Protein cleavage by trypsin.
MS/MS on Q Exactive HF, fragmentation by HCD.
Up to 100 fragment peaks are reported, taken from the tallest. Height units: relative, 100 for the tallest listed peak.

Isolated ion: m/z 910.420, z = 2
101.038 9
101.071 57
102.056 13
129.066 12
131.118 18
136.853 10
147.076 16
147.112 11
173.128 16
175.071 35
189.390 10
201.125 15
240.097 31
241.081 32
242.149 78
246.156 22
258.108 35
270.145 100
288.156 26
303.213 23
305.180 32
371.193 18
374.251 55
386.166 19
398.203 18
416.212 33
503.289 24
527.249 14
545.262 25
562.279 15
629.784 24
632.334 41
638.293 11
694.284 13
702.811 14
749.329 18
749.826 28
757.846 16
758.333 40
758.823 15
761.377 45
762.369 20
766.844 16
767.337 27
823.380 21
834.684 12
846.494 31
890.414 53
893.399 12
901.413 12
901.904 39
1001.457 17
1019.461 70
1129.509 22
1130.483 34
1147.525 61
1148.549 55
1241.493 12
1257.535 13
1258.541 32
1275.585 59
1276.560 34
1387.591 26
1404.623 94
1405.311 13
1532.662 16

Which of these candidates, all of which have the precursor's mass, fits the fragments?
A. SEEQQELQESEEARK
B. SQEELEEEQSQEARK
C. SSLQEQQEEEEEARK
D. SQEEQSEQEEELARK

SSLQEQQEEEEEARK, choice C. The counts of b and y ions that match are 5 for A, 4 for B, 20 for C and 3 for D.

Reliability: near certain, 99%
Fragment ions:
147.112  y1 +K
303.213  y2 +R
374.251  y3 +A
503.289  y4 +E
632.334  y5 +E
761.377  y6 +E
890.414  y7 +E
1019.461  y8 +E
1147.525  y9 +Q
1275.585  y10 +Q
638.293  y10^2
1404.623  y11 +E
702.811  y11^2
1532.662  y12 +Q
766.844  y12^2
823.380  y13^2 +L
175.071  b2 +SS
288.156  b3 +L
416.212  b4 +Q
545.262  b5 +E
1001.457  y8-H2O
1129.509  y9-H2O
1130.483  y9-NH3
1258.541  y10-NH3
629.784  y10-NH3^2
1387.591  y11-NH3
757.846  y12-H2O^2
758.333  y12-NH3^2
270.145  b3-H2O
398.203  b4-H2O
527.249  b5-H2O
147.076  a2
901.413  precursor-H2O^2
901.904  precursor-NH3^2
173.128  internal-SL-CO
201.125  internal-SL
240.097  internal-QE-H2O
242.149  internal-LQ
258.108  internal-QE
371.193  internal-LQE
386.166  internal-QEQ
101.071  Q immonium
102.056  E immonium